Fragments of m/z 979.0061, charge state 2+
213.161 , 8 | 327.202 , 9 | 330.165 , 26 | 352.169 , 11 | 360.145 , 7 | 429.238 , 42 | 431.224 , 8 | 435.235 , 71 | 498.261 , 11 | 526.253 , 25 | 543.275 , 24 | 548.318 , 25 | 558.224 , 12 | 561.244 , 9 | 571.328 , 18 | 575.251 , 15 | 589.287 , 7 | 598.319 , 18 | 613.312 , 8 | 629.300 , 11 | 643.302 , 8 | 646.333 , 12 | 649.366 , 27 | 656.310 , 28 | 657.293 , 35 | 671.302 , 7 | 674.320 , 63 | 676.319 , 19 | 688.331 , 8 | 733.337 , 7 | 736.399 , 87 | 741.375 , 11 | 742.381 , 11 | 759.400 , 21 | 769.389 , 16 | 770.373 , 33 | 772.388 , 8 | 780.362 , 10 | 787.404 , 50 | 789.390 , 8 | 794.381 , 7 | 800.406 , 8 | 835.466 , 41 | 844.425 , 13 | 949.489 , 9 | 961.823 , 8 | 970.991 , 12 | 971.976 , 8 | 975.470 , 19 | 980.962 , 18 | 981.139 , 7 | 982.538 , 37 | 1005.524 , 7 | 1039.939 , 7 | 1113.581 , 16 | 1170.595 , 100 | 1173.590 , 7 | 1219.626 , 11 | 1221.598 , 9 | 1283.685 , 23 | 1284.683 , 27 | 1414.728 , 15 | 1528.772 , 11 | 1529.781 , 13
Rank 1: SELVNMIGMFVSTLPYR
Certainty: almost certain
Mods: none
Precursor mass error: +6.5 ppm
Intensity explained: 70%
Bond coverage: 12 of 16
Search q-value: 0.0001
Precursor neutral mass: 1955.998 Da
Order taken from the database: S1-L3, P15-R17
Fragment annotation:
- 1170.595: y10
- 736.399: y6
- 435.235: y3
- 674.320: b6
- 787.404: b7
- 429.238: b4
- 835.466: y7
- 982.538: y8
- 657.293: b6-17
- 770.373: b7-17
- 656.310: b6-18
- 649.366: y5
- 1284.683: y11 13C
- 330.165: b3
- 526.253: b5-17
- 548.318: y4
- 543.275: b5
- 1283.685: y11
- 975.470: b9
- 769.389: b7-18
- 1113.581: y9
- 1414.728: y12
- 1529.781: y13 13C
- 844.425: b8
- 1528.772: y13
- 1221.598: b11
- 327.202: internal-LVN
- 213.161: internal-LV

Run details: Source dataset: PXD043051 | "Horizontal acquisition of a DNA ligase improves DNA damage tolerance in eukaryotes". The sample material stems from Adineta vaga. enzyme=trypsin. Instrument for these spectra: timsTOF Pro.